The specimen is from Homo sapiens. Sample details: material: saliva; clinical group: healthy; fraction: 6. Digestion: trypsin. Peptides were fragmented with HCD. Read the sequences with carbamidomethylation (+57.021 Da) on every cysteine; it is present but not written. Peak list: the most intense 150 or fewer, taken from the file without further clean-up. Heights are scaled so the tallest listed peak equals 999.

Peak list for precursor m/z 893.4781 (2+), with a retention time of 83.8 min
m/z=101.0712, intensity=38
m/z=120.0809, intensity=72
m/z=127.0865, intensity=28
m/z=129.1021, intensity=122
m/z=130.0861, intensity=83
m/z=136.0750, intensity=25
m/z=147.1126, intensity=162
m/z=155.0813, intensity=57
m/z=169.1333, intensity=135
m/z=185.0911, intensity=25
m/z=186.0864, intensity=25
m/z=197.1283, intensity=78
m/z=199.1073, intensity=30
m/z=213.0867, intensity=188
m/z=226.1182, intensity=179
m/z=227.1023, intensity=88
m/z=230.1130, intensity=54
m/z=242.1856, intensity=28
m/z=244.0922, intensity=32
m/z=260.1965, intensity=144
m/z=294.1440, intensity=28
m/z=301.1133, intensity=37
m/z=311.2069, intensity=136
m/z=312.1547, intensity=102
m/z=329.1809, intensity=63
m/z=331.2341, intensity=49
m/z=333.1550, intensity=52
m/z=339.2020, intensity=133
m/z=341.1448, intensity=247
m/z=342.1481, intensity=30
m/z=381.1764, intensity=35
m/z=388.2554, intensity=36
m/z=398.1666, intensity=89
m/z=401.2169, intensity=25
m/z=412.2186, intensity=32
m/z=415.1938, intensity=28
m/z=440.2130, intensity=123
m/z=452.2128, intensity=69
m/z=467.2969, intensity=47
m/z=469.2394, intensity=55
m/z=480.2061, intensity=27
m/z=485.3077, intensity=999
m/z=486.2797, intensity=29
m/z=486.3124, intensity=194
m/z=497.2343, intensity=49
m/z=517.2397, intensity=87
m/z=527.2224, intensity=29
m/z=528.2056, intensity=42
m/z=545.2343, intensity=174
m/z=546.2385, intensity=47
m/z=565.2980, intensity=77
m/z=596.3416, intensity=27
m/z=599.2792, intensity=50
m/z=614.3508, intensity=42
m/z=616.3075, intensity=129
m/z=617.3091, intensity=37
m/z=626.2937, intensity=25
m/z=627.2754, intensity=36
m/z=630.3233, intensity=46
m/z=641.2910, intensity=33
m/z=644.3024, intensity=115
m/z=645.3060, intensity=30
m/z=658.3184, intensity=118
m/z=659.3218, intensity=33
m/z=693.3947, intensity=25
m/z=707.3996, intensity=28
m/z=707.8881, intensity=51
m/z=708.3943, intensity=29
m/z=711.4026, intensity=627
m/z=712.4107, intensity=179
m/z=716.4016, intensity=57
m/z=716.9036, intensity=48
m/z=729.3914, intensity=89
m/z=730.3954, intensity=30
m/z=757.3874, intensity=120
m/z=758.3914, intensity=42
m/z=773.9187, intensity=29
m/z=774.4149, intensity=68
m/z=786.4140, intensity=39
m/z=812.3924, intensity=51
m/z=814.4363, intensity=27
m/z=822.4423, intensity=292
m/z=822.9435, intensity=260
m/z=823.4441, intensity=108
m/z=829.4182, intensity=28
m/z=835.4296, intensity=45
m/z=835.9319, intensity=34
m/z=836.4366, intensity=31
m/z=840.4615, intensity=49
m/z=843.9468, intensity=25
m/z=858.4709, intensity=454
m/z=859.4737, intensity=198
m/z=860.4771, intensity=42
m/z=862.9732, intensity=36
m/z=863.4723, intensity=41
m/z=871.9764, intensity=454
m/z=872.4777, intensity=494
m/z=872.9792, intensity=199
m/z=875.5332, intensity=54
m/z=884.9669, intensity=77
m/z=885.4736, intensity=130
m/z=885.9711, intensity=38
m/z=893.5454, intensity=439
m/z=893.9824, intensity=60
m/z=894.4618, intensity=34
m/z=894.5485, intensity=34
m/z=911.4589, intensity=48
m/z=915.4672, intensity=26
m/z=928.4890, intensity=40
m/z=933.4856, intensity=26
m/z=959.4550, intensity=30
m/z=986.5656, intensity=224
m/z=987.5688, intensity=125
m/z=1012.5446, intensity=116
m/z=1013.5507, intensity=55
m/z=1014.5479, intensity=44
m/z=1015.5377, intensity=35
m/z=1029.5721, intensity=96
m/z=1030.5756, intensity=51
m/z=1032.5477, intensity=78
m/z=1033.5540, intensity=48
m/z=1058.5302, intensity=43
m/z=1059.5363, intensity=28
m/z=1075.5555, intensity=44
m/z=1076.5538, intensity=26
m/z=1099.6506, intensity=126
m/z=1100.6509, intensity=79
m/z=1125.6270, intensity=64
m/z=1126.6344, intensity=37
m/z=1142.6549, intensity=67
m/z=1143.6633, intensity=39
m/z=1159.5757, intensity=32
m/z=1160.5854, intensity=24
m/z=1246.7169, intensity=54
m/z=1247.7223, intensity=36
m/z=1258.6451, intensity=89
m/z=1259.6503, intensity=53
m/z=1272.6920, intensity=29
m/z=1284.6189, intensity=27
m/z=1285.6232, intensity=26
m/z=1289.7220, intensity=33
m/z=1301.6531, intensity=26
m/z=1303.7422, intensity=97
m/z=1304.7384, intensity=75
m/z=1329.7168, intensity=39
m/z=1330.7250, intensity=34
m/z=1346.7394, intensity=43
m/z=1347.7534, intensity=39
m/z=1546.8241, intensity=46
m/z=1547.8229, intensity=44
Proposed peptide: VPDQGFIK(carb)FPEPGAIK, probability 99%
Precursor error: -2.5 ppm
Protein: Small proline-rich protein 3 (SPRR3, Q9UBC9)
Position in protein: 117-132
Explained peaks: immonium Q 101.07, immonium F 120.08, PG-CO internal 127.09, y1-H2O 129.10, y1-NH3 130.09, y1 147.11, PG internal 155.08, a2 169.13, PD-CO internal 185.09, QG internal 186.09, b2 197.13, PE-CO internal 199.11, PD internal 213.09, PGA internal 226.12, PE internal 227.10, y2-H2O 242.19, DQ internal 244.09, y2 260.20, b3-H2O 294.14, DQG internal 301.11, b3 312.15, y3 331.23, QGF internal 333.16, PGAI internal 339.20, PDQ internal 341.14, PDQ internal iso1 342.15, PEPG internal 381.18, y4 388.26, PDQG internal 398.17, a4 412.22, b4 440.21, PEPGA internal 452.21, a5 469.24, b5-NH3 480.21, y5 485.31, y5 iso1 486.31, b5 497.23, PDQGF internal 545.23, PDQGF internal iso1 546.24, PEPGAI internal 565.30, y6-H2O 596.34, y6 614.35, a6 616.31, a6 iso1 617.31, b6-H2O 626.29, b6-NH3 627.28, b6 644.30, b6 iso1 645.31, PDQGFI internal 658.32, PDQGFI internal iso1 659.32, y7-H2O 693.39, y7 711.40, y7 iso1 712.41, y13-NH3^2+ 729.39, b7 757.39, b7 iso1 758.39, y14-H2O^2+ 786.41, y15-NH3^2+ 835.43, y15-NH3^2+ iso1 835.93, y15-NH3^2+ iso2 836.44, y8-H2O 840.46, y15^2+ 843.95, y8 858.47, y8 iso1 859.47, y8 iso2 860.48, p-NH3^2+ 884.97, p-NH3^2+ iso1 885.47, p-NH3^2+ iso2 885.97, b8-NH3 911.46, b8 928.49, y9-NH3 1012.54, y9-NH3 iso1 1013.55, y9-NH3 iso2 1014.55, y9 1029.57, y9 iso1 1030.58, b9-NH3 1058.53, b9-NH3 iso1 1059.54, b9 1075.56, b9 iso1 1076.55, y10-NH3 1125.63, y10-NH3 iso1 1126.63, y10 1142.65, y10 iso1 1143.66, y11-NH3 1272.69, b11-NH3 1284.62, b11-NH3 iso1 1285.62, y11 1289.72, b11 1301.65, y12-NH3 1329.72, y12-NH3 iso1 1330.73, y12 1346.74, y12 iso1 1347.75